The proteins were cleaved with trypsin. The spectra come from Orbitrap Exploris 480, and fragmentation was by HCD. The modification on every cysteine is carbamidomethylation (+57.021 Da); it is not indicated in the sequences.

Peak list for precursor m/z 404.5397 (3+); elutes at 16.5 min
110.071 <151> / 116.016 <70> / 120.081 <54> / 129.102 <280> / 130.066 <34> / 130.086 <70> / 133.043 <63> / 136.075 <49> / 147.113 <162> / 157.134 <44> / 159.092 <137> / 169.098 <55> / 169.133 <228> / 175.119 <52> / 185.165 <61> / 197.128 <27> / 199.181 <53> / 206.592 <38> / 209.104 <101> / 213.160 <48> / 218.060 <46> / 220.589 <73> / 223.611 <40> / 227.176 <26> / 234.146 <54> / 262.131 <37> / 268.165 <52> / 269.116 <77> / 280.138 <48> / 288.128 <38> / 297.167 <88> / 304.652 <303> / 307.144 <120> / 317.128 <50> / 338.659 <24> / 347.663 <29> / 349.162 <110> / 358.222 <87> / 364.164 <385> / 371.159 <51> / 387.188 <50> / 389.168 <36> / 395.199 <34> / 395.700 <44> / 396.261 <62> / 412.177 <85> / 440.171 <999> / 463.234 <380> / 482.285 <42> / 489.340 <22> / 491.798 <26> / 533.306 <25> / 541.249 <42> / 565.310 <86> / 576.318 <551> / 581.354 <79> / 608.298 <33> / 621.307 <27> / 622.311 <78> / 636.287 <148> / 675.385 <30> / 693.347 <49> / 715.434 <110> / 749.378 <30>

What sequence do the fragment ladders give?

Precursor neutral mass is 1210.597 Da (m/z 404.5397, charge state 3+).

y series (read from the C-terminus; start 19.018, water plus a proton):
y1 147.113: +128.095 = K
y2 307.144: +160.031 = C(+57.02)
y3 364.164: +57.020 = G
y4 463.234: +99.070 = V
y5 576.318: +113.084 = L/I
y6 675.385: +99.067 = V
Step from the last y ion to MH+: 536.22 = an open gap

b ladder as read from the N-terminus, with a proton (1.007) as the base:
b2 209.104: +208.097 = maybe A + H; order not shown
b3 280.138: +71.034 = A
b4 440.171: +160.033 = C(+57.02)
b6 636.287: +196.116 = maybe P + V; order not shown
b7 749.378: +113.091 = L/I

From b 440.171, y 675.385 and the neutral mass: 97.06 = P

Result: {208.097}ACPVLVGCK, incomplete where a mass is shown. I and L are not distinguished.

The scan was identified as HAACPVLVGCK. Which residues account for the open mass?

HA weighs 208.096, for the gap of 208.097.
Calculated mass 1210.595 Da; observed 1210.597 Da.

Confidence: 99%
Peak annotations: Imm-H = 110.071, y1-H2O = 129.102, y1-NH3 = 130.086, Imm-C(cam) = 133.043, y1 = 147.113, int(PV-CO) = 169.133, int(VL-CO) = 185.165, int(PV) = 197.128, b2 = 209.104, int(VL) = 213.160, int(GC) = 218.060, b4 2+ = 220.589, b3-H2O = 262.131, b5 2+ = 269.116, b3 = 280.138, y2 = 307.144, int(VGC) = 317.128, y3 = 364.164, a4 = 412.177, b4 = 440.171, y4 = 463.234, y5 = 576.318, a6 = 608.298, b6 = 636.287, y6 = 675.385, b7 = 749.378